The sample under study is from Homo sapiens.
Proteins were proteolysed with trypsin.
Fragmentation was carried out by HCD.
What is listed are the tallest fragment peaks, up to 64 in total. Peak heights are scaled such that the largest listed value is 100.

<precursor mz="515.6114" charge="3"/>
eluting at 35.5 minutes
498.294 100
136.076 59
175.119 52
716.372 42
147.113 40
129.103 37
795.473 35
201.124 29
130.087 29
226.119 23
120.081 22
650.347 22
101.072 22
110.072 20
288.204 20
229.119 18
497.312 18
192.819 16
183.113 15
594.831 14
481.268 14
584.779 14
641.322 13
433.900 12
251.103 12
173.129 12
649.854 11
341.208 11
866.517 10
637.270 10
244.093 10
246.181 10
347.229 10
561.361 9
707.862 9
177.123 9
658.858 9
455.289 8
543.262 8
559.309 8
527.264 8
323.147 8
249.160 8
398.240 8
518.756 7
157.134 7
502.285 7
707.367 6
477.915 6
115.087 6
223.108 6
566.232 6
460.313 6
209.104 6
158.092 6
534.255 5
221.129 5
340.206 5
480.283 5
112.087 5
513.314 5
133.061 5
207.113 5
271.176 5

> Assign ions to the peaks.
y1 147.113
y2 246.181
y3 347.229
y4 460.313
y5 561.361
y7 795.473
y7 2+ 398.240
y8 866.517
y9 2+ 502.285
y10 2+ 559.309
y11 2+ 594.831
y12 2+ 658.858
y13 2+ 716.372
y13 3+ 477.915
b2 229.119
b10 2+ 543.262
y1-H2O 129.103
y1-NH3 130.087
y12-H2O 2+ 649.854
y12-NH3 2+ 650.347
y13-H2O 2+ 707.367
y13-NH3 2+ 707.862
b10-H2O 2+ 534.255
b12-H2O 2+ 641.322
a2 201.124
int. ANH 323.147
immonium Q 101.072
immonium H 110.072

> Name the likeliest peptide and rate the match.
LDQANHAPHTLTVK
Match confidence: 99%